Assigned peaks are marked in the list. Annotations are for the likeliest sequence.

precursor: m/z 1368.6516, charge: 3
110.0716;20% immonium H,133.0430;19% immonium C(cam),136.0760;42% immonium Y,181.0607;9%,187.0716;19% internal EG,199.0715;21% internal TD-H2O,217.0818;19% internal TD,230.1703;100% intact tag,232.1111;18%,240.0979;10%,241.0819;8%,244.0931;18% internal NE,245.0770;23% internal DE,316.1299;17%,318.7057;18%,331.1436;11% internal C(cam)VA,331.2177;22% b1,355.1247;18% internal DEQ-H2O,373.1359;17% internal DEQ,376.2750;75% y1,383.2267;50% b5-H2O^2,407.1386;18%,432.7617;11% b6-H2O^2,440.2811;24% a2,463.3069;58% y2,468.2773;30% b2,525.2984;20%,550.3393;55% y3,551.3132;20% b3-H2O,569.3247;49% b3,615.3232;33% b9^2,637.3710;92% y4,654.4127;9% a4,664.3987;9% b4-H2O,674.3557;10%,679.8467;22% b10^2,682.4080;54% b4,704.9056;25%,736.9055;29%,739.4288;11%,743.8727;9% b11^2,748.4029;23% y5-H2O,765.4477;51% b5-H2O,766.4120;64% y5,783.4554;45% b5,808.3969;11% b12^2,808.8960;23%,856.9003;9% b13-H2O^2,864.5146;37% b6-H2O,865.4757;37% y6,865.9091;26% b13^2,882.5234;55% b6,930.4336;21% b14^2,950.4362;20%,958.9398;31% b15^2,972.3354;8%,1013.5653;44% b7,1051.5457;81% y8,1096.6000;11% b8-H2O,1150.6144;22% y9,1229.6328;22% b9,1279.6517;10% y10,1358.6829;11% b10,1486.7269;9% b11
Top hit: (tmt)-THTLTVMTDEQEDEGVYTC(cam)VATNEVGEVESSSK(tmt) (99%)
Calculated monoisotopic mass: 4102.9240 Da
Bonds covered: 23 of 32
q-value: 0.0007
Source protein: Titin (Ttn, A2ASS6)
Location: 32376-32408
Precursor neutral mass: 4102.933 Da
Residues whose order the peaks leave open: T8-D9, V16-N23, G26-E27

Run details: The sample under study is from Mus musculus. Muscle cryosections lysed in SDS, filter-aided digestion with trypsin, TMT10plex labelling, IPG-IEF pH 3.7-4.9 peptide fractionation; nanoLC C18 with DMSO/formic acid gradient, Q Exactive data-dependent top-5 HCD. Sample conditions: strain: C57BL/6 background; material: tibialis anterior muscle; health: mixed: healthy and Duchenne muscular dystrophy models; time: 16 weeks of age; multiplexed genotypes: wild type, mdx, mdx52 (3 mice each); fraction: IEF fraction 19. Protease: trypsin. The instrument was Q Exactive, and the fragmentation method was HCD.